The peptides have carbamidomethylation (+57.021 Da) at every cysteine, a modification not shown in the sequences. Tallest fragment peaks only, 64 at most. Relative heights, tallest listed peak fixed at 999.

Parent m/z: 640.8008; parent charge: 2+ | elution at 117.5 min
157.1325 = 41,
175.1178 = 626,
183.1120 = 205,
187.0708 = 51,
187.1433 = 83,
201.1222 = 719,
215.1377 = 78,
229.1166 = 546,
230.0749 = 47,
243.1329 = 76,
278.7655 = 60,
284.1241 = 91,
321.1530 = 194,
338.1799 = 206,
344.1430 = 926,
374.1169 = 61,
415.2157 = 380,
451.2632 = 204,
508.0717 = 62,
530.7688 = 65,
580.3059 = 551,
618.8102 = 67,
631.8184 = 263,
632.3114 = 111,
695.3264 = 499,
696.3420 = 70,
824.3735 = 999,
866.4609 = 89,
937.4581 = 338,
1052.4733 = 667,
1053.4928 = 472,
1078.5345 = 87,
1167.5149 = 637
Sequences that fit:
* IDDIEDEIYR	high
Elemental formula: C55H85N13O22
Calculated monoisotopic mass: 1279.5932 Da
Precursor mass error: -4.8 ppm
Explained intensity: 77%
Cleavages seen: 9 of 9
Peak assignments:
175.1178,y_1+
201.1222,a_2+
215.1377,int. IE-CO
229.1166,b_2+
243.1329,int. IE
321.1530,y_2-NH3+
338.1799,y_2+
344.1430,b_3+
374.1169,int. EDE
451.2632,y_3+
580.3059,y_4+
695.3264,y_5+
824.3735,y_6+
937.4581,y_7+
1052.4733,y_8+
1167.5149,y_9+

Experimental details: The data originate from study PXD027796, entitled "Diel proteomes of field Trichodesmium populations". Sample conditions: organism: Trichodesmium; material: colonies of mixed morphology; setting: open ocean surface, subtropical Atlantic; extract: SDS protein extract, tryptic digest. The enzyme used for digestion was trypsin. Instrument = Q Exactive HF.